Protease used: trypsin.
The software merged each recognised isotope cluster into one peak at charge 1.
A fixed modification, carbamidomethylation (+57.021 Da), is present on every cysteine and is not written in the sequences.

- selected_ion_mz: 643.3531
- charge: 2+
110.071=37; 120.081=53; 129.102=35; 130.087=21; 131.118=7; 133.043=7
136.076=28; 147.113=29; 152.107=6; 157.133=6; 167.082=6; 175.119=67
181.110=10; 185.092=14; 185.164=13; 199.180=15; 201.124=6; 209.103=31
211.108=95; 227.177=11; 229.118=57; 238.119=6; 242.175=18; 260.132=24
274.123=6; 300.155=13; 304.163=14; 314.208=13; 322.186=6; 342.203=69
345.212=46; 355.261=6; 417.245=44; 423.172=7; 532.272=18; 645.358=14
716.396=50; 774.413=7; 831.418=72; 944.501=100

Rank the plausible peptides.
{"[+42.0106]-SVILDAIDLER": "confident, 99%"}

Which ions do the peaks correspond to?
944.501 y8 | 211.108 b2-H2O | 831.418 y7 | 342.203 b3 | 175.119 y1 | 229.118 b2 | 716.396 y6 | 417.245 y3 | 532.272 y4 | 199.180 int(IL-CO) | 645.358 y5 | 304.163 y2 | 314.208 a3 | 300.155 int(LDA) | 227.177 int(IL) | 201.124 a2

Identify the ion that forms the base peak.
The signal at m/z 944.501 is annotated y8: the last 8 residues (LDAIDLER), charge 1+.